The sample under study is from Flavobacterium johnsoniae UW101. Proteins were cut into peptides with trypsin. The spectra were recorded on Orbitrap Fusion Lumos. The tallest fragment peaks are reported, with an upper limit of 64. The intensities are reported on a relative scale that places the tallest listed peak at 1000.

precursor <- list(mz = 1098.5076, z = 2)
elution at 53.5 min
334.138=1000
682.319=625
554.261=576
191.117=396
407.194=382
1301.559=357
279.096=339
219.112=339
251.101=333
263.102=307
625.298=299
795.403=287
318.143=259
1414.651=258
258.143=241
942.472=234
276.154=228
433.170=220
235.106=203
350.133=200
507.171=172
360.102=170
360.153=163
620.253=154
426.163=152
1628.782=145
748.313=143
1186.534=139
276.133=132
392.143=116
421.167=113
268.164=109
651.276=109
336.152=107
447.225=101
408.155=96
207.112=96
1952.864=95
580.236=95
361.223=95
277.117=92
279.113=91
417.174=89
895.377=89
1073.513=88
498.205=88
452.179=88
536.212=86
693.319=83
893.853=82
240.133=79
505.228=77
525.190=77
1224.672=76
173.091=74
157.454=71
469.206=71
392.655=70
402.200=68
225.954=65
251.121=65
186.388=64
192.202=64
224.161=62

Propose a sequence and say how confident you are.
AFDYATLIDDEFLGAFMEK - high, 99%

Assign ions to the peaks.
y2+ at 276.154 | y3+ at 407.194 | y4+ at 554.261 | y5+ at 625.298 | y6+ at 682.319 | y7+ at 795.403 | y8+ at 942.472 | y10+ at 1186.534 | y11+ at 1301.559 | y12+ at 1414.651 | y14+ at 1628.782 | b2+ at 219.112 | b3+ at 334.138 | y2-H2O+ at 258.143 | b6-H2O+ at 651.276 | a2+ at 191.117 | internal AT at 173.091 | internal YA-CO at 207.112 | internal YA at 235.106 | internal DY-CO at 251.101 | internal FM-CO at 251.121 | internal FD at 263.102 | internal GAF at 276.133 | internal EF at 277.117 | internal DY at 279.096 | internal FM at 279.113 | internal YAT-H2O at 318.143 | internal YAT at 336.152 | internal DYA at 350.133 | internal DDE at 360.102 | internal DEF at 392.143 | internal FME at 408.155 | internal FDY at 426.163 | internal EFLG at 447.225 | internal DEFL at 505.228 | internal DDEF at 507.171

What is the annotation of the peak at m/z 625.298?
m/z 625.298 represents y5+, namely the last 5 residues (AFMEK), charge 1+.

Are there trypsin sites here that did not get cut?
Missed sites: 0.

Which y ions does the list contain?
y2, y3, y4, y5, y6, y7, y8, y10, y11, y12 and y14.

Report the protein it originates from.
Tetratricopeptide TPR_2 repeat protein (Fjoh_2590, A5FGQ6), residues 223 to 241.